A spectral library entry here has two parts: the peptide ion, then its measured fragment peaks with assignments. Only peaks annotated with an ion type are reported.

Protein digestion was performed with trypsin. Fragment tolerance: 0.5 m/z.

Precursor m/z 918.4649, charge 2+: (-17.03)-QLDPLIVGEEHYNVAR
437.32 [165] b4
438.33 [38] b4 isotope
459.46 [25] y4
522.28 [178] a5
533.37 [35] b5-17
550.29 [281] b5
551.37 [95] b5 isotope
663.40 [466] b6
664.46 [100] b6 isotope
734.50 [112] a7
749.20 [999] y13(2+)
759.55 [82] y6
760.59 [36] y6 isotope
762.55 [60] b7
763.53 [27] b7 isotope
888.60 [74] y7
1017.54 [52] y8
1018.40 [33] y8 isotope
1074.53 [540] y9
1075.51 [289] y9 isotope
1156.64 [24] y10-17
1173.62 [466] y10
1214.75 [33] b11
1286.78 [84] y11
1287.74 [83] y11 isotope
1661.82 [33] b15
1662.85 [24] b15 isotope
Estimated confidence: 0.99